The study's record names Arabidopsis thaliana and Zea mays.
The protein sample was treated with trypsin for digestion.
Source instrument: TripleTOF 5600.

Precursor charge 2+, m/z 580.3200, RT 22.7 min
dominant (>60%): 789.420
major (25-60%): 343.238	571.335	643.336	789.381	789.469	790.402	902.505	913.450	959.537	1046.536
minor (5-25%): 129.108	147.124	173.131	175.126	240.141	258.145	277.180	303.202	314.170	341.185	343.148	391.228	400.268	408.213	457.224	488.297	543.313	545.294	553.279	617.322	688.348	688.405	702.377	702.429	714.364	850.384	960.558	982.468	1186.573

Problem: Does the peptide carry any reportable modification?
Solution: No, nothing to report.

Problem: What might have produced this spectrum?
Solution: LSGITAEGQGVK - 0.99

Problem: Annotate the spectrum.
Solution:
303.202 → y3
488.297 → y5
617.322 → y6
688.348 → y7
789.420 → y8
902.505 → y9
959.537 → y10
1046.536 → y11
258.145 → b3
543.313 → b6
240.141 → b3-18
173.131 → a2
571.335 → p-18^2+

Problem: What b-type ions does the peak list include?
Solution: b3 and b6.

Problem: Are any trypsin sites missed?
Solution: No, none.

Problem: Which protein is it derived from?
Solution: Elongation factor 1-delta 1 (Os07g0614500_1, A0A3L6DV56, Zea mays), residues 102 to 113 (not unique: other genes encoding it, 3).